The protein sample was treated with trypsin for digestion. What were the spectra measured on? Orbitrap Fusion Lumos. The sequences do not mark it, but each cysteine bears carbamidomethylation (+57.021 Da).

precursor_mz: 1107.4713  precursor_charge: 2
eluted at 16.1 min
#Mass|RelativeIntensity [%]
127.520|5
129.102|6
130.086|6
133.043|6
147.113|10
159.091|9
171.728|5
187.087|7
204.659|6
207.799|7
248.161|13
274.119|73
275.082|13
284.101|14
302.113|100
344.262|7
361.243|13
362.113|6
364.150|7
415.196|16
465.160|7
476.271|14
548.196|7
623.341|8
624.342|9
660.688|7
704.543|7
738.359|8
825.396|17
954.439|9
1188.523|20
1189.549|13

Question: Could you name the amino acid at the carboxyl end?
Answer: Lysine (K)

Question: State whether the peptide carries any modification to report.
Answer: Nope.

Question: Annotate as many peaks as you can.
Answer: 129.102 is y(1)-H2O | 130.086 is y(1)-NH3 | 133.043 is C(cam) immonium | 147.113 is y(1) | 159.091 is W immonium | 248.161 is y(2) | 274.119 is a(2) | 275.082 is internal CN | 284.101 is b(2)-H2O | 302.113 is b(2) | 361.243 is y(3) | 362.113 is internal CNS | 364.150 is internal SFE | 415.196 is b(3) | 465.160 is internal SDFD | 476.271 is y(4) | 623.341 is y(5) | 738.359 is y(6) | 825.396 is y(7) | 954.439 is y(8)

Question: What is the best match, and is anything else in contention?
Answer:
  DWLCNSSYSFESDFDLTK: 99%

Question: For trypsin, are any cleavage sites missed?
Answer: Zero missed sites.